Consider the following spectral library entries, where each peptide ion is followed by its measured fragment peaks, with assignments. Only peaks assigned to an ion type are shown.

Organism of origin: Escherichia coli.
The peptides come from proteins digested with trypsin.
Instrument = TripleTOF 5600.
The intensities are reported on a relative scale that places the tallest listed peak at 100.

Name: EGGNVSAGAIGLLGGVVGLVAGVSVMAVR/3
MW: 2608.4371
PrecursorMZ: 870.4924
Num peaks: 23
175.116 10 y1
439.201 9 b5-18
457.203 11 b5
476.270 14 y4
575.341 18 y5
597.258 15 b7-18
662.373 38 y6
743.342 12 b9
761.438 18 y7
818.460 100 y8
856.422 19 b10
889.497 89 y9
895.437 10 b11-18
988.549 19 y10
1008.510 10 b12-18
1026.512 10 b12
1121.622 11 b13-18
1139.611 9 b13
1140.643 11 y12-18
1158.655 10 y12
1253.651 19 b15
1257.760 16 y13
1508.810 15 b18
Assignment confidence: 99%

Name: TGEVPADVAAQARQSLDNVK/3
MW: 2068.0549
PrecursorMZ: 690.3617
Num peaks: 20
86.095 4 L/I immonium
129.102 4 y1-18
131.081 4 a2
159.075 10 b2
229.119 5 EV internal
246.180 5 y2
284.125 12 PAD internal
288.118 28 b3
369.174 7 b4-18
387.193 10 b4
475.255 4 y4
615.343 4 y11(2+)
793.414 8 y15(2+)
891.490 10 y17(2+)
984.508 4 y19(2+)
1158.619 5 y10
1212.624 4 y11-17
1300.691 4 y12
1665.857 5 y16-17
1682.892 100 y16
Assignment confidence: 99%

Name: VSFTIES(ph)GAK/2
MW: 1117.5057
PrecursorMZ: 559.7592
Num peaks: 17
86.099 48 L/I immonium
120.082 72 F immonium
187.104 52 b2
316.163 24 b3-18
417.214 36 b4-18
435.217 48 b4
442.174 27 y4
473.233 100 y5-98
510.766 36 precursor-98(2+)
548.307 36 b5
550.760 72 precursor-18(2+)
684.305 85 y6
687.371 85 y7-98
834.437 67 y8-98
921.467 67 y9-98
932.418 82 y8
1019.446 85 y9
Assignment confidence: 99%